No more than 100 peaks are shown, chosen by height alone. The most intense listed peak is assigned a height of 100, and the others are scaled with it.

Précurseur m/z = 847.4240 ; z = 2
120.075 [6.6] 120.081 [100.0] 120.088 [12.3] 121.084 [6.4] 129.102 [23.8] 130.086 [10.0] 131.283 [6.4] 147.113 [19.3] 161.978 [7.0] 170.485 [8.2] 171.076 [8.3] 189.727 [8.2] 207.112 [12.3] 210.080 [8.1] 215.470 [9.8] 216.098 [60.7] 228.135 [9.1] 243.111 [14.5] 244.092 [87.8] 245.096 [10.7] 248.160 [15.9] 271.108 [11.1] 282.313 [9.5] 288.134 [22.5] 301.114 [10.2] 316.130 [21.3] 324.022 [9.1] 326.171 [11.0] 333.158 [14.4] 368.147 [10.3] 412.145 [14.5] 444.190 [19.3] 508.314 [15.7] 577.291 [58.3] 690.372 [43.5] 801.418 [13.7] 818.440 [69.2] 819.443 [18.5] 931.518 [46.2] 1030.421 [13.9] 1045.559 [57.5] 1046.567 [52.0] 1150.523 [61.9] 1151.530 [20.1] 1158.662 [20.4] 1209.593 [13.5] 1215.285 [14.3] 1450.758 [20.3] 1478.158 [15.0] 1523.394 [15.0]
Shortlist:
1. FSDGEINIQISESVR (prob. 0.90)
Calculated mass: 1692.8319 Da | Precursor error: +0.9 ppm | Matched intensity: 43% | Bond coverage: 6 of 14 | Measured neutral mass: 1692.833 Da | Residues whose order the peaks leave open: F1-E5, S11-R15
Ions assigned: 120.08 (immonium F) | 818.44 (y_7) | 577.29 (y_5) | 1045.56 (y_9) | 1046.57 (y_9 M+1) | 931.52 (y_8) | 690.37 (y_6) | 1158.66 (y_10) | 819.44 (y_7 M+1) | 801.42 (y_7-NH3) | 207.11 (a_2) | 121.08 (immonium F M+1)

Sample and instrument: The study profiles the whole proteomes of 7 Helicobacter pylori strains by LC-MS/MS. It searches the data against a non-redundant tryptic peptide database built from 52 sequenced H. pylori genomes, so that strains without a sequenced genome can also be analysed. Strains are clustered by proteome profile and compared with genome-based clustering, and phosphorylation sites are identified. Recorded for this sample: organism: Helicobacter pylori. Protease for the digest: trypsin.